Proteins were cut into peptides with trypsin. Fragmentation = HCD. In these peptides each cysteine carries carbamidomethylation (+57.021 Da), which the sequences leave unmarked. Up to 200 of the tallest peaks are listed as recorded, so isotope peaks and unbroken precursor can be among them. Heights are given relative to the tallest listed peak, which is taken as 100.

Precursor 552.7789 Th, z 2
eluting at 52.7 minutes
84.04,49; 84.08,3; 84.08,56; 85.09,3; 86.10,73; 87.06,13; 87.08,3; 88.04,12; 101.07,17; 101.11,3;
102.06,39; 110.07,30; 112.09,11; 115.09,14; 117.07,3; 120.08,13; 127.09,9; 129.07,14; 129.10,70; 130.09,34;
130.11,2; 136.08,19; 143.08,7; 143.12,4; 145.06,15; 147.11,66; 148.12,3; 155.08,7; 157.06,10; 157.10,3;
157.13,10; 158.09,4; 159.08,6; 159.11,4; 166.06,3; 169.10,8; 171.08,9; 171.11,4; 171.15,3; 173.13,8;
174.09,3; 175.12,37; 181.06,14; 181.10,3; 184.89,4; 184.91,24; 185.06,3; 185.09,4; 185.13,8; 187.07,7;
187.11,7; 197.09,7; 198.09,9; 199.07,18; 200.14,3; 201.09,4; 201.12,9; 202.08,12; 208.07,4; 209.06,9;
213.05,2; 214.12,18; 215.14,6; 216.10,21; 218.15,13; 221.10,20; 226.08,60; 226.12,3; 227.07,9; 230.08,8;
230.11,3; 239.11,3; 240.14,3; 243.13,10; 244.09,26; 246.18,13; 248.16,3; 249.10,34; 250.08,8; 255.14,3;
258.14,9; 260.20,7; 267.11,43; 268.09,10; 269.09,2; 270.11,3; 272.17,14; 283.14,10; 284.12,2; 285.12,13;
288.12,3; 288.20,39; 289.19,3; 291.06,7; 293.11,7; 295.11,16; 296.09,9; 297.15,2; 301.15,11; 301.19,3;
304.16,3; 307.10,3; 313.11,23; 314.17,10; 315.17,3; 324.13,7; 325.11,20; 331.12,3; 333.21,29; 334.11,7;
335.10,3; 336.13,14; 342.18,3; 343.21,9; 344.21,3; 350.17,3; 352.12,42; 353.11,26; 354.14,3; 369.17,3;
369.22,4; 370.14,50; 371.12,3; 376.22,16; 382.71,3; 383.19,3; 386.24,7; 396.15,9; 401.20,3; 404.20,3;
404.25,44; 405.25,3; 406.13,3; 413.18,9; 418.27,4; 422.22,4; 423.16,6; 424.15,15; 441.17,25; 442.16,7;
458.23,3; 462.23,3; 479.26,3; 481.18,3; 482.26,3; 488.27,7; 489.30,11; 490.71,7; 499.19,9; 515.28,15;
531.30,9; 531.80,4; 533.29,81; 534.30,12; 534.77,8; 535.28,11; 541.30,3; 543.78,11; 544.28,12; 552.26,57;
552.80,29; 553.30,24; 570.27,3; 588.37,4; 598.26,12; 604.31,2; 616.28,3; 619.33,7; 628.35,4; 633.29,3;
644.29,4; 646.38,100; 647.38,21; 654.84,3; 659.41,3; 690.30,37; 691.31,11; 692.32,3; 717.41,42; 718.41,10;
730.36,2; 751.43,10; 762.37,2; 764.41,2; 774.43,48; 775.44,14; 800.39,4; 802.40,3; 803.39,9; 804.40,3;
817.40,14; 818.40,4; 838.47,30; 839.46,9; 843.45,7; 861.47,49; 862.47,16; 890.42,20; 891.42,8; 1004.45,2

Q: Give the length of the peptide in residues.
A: Length: 11 residues.

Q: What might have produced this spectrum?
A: ENSGAIEASVK, probability 99%

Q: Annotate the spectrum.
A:
ion	m/z
immonium E-18	84.04
immonium K-17	84.08
immonium K-17 iso1	85.09
immonium L/I	86.10
immonium N	87.06
internal GA-28	101.07
immonium K	101.11
a1	102.06
internal SG-28	117.07
internal GA	129.07
y1-18	129.10
y1-17	130.09
y1-18 iso1	130.11
internal SG	145.06
y1	147.11
y1 iso1	148.12
internal AI-28	157.13
internal AS	159.08
internal SV-28	159.11
internal SV-18	169.10
internal NS-28	174.09
internal AI	185.13
internal SV	187.11
internal EA	201.09
internal NS	202.08
internal IE-28	215.14
a2	216.10
b2-18	226.08
b2-17	227.07
internal IE	243.13
b2	244.09
y2	246.18
y5-18^2+	258.14
internal EAS-18	270.11
internal EAS	288.12
b3-18	313.11
internal AIE	314.17
b3	331.12
y3	333.21
b4-18	370.14
b4-17	371.12
y4-18	386.24
internal IEAS	401.20
y4	404.25
y4 iso1	405.25
b5-18	441.17
b5-17	442.16
y5-18	515.28
y5	533.29
y5 iso1	534.30
precursor-18^2+	543.78
precursor-18^2+ iso1	544.28
y6	646.38
y6 iso1	647.38
y7	717.41
y7 iso1	718.41
y8	774.43
y8 iso1	775.44
y9-18	843.45
y9	861.47
y9 iso1	862.47

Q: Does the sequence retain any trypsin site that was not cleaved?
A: It has none.

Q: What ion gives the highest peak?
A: The peak at m/z 646.38 belongs to y6, i.e. the last 6 residues (IEASVK), charge 1+.